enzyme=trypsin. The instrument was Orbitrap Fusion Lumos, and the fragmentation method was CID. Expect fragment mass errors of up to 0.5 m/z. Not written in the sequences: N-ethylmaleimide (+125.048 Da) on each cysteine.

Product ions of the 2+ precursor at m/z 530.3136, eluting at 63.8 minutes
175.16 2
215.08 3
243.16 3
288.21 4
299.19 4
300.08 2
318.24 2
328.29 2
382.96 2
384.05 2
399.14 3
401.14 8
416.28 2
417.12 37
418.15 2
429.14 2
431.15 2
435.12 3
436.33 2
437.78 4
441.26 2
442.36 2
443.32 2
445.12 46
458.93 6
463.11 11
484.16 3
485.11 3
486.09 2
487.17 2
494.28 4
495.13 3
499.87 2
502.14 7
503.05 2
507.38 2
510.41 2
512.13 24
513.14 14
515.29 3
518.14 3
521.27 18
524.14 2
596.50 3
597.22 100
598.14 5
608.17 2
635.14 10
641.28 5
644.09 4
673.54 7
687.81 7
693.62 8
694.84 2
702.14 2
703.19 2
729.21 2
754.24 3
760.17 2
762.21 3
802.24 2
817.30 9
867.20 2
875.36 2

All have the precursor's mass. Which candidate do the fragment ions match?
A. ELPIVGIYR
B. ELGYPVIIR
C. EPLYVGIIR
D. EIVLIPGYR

B
The counts of b and y ions that match are 3 for A, 11 for B, 5 for C and 3 for D.

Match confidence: 99%
Labelled peaks: 215.08 a2, 243.16 b2, 288.21 y2, 401.14 y3, 435.12 a4, 445.12 b4-H2O, 463.11 b4, 521.27 parent-H2O^2, 597.22 y5, 598.14 y5 isotope, 641.28 b6-H2O, 754.24 b7-H2O, 817.30 y7